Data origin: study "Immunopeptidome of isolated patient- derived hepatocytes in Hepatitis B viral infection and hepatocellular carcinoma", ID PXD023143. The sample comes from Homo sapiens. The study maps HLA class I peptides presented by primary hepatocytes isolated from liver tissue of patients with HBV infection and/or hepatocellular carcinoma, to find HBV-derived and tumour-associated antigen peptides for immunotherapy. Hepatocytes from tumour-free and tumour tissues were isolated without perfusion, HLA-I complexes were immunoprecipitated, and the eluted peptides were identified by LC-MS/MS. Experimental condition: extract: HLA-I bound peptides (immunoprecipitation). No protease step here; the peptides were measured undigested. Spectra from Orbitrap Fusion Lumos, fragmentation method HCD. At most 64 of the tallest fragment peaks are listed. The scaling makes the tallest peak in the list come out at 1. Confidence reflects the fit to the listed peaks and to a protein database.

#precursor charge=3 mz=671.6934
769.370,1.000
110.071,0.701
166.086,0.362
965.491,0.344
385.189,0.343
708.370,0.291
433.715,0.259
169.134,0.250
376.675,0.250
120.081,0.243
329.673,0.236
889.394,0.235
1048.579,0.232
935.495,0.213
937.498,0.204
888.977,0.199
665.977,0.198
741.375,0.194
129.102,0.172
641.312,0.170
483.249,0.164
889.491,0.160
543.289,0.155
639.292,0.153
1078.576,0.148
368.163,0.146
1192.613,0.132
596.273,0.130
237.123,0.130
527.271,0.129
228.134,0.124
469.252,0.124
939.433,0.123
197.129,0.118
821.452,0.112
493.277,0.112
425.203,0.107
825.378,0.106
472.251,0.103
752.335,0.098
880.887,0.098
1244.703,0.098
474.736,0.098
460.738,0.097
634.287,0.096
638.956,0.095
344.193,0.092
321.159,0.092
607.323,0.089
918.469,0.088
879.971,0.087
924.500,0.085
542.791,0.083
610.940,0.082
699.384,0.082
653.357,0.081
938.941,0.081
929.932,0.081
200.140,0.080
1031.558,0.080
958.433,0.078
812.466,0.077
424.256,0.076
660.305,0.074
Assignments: 166.086 is y1; 237.123 is y2; 493.277 is y4; 607.323 is y5; 708.370 is y6; 821.452 is y7; 935.495 is y8; 1048.579 is y9; 1244.703 is y11; 527.271 is b5; 641.312 is b6; 321.159 is b6²⁺; 769.370 is b7; 385.189 is b7²⁺; 433.715 is b8²⁺; 965.491 is b9; 483.249 is b9²⁺; 1078.576 is b10; 1192.613 is b11; 653.357 is b12²⁺; 888.977 is b16²⁺; 924.500 is b17²⁺; 918.469 is y8-NH3; 1031.558 is y9-NH3; 376.675 is b7-NH3²⁺; 425.203 is b8-NH3²⁺; 474.736 is b9-NH3²⁺; 879.971 is b16-H2O²⁺; 741.375 is a7; 937.498 is a9; 169.134 is internal PV-CO; 197.129 is internal PV; 200.140 is internal LN-CO; 228.134 is internal LN; 344.193 is internal TNK; 424.256 is internal PVLN; 472.251 is internal TNKQ; 120.081 is F immonium
Peptide matches:
* ANRGQNQPVLNITNKQAF - very strong
Mods: none | Calculated monoisotopic mass: 2012.0552 Da | Matched intensity: 65% | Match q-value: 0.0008 | Protein's organism: Homo sapiens